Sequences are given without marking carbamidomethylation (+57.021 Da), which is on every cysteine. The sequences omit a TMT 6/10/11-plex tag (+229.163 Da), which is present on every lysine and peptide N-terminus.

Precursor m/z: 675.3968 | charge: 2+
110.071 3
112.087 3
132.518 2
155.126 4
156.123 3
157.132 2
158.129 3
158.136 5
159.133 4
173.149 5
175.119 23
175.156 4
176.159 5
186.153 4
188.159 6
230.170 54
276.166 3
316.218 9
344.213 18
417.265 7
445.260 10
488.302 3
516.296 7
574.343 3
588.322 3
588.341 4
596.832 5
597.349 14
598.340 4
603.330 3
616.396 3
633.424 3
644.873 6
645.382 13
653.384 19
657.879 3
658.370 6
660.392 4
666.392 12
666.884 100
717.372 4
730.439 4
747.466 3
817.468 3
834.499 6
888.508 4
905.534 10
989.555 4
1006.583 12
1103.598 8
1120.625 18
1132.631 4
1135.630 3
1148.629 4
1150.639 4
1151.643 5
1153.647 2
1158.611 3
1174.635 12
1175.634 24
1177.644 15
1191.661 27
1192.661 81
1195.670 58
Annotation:
175.119: y1 +R
276.166: y2 +T
633.424: y3 +K
747.466: y4 +N
834.499: y5 +S
905.534: y6 +A
1006.583: y7 +T
344.213: b1 +N
445.260: b2 +T
516.296: b3 +A
603.330: b4 +S
717.372: b5 +N
588.341: b7(2+) +KT
616.396: y3-NH3
730.439: y4-NH3
817.468: y5-NH3
888.508: y6-NH3
989.555: y7-NH3
316.218: a1
417.265: a2
488.302: a3
666.392: precursor-H2O(2+)
666.884: precursor-NH3(2+)
660.392: int. SNKT
112.087: imm(R-NH3)
230.170: intact tag
Suggested sequence: NTASNKTR, firm
Molecular formula: C50[13C]8H102N16[15N]2O18; Intensity explained: 44%; Cleavages seen: 7 of 7; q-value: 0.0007; Protein: Large ribosomal subunit protein eL34 (RPL34, P49207); Residues: 14-21; Species: Homo sapiens; Stretches of unproven order: none

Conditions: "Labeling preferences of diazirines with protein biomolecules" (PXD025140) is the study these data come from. Source organism: Homo sapiens. The study evaluates how alkyl and aryl diazirine photoaffinity probes label amino acids, single proteins and the whole cell proteome. Neuroblastoma cells were treated with a panel of diazirine probes, irradiated, and labelled proteins were click-tagged with biotin, enriched and quantified by TMT multiplexing. Sample conditions: strain: SK-N-SH; material: cells; extract: streptavidin enrichment of probe-labelled proteins, tryptic peptides; fraction: fraction 3. The protein sample was treated with trypsin for digestion. Precursors were fragmented using HCD; instrument: Orbitrap Fusion.